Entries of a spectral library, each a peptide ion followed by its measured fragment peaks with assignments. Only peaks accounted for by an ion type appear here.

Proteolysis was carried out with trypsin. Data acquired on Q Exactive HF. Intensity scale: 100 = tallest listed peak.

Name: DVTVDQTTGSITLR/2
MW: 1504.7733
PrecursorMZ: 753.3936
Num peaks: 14
173.128 34 int(VT-CO)
175.119 65 y1
187.107 55 a2
201.123 52 int(VT)
215.102 39 b2
215.138 17 int(IT)
298.139 65 b3-H2O
316.149 44 b3
389.251 13 y3
646.387 40 y6
747.436 43 y7
848.483 41 y8
976.532 18 y9
1091.566 100 y10
Confidence: secure

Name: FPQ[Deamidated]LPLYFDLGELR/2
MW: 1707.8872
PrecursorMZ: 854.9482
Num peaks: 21
120.081 17 imm F
136.076 10 imm Y
175.119 5 y1
183.149 9 int(LP-CO)
211.144 4 int(LP)
217.134 9 a2
227.103 22 int(PQ[Deamidated])
245.129 16 b2
288.202 4 y2
340.186 20 int(PQ[Deamidated]L)
356.160 4 b3-H2O
374.171 29 b3
459.261 16 a4
487.255 6 b4
587.351 13 y5
849.449 10 y7
1012.504 11 y8
1125.593 4 y9
1222.645 100 y10
1335.729 4 y11
1464.769 6 y12
Confidence: secure

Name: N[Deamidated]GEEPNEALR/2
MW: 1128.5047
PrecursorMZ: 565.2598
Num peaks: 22
102.055 10 imm E
145.060 8 a2
158.092 4 y1-NH3
159.076 4 int(GE-CO)
173.055 17 b2
175.119 24 y1
187.071 7 int(GE)
241.082 8 int(EE-H2O)
259.092 7 int(EE)
274.103 5 a3
284.087 7 b3-H2O
288.202 6 y2
302.098 22 b3
350.192 19 y6++
359.239 8 y3
405.708 4 y7-H2O++
431.139 5 b4
602.323 7 y5
699.377 100 y6
810.411 8 y7-H2O
828.419 17 y7
1014.481 4 y9
Confidence: secure

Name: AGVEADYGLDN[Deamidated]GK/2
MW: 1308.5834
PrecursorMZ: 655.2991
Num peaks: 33
101.071 9 a2
102.055 7 imm E
129.066 8 b2
129.102 58 y1-H2O
130.086 6 y1-NH3
136.075 33 imm Y
147.112 20 y1
157.097 21 int(GV)
173.091 6 int(EA-CO)
187.107 9 y2-NH3
201.086 8 int(EA)
201.123 33 int(VE-CO)
204.134 48 y2
228.134 70 b3
229.118 42 int(VE)
286.138 11 int(GVE)
300.156 8 int(VEA)
301.150 7 y3-H2O
319.160 84 y3
329.180 11 a4
357.175 34 b4
416.177 6 y4-H2O
428.213 6 b5
434.187 54 y4
547.270 17 y5
586.282 12 y6-H2O
604.292 83 y6
767.354 65 y7
864.372 6 y8-H2O
882.382 76 y8
953.417 100 y9
1064.450 31 y10-H2O
1082.460 66 y10
Confidence: secure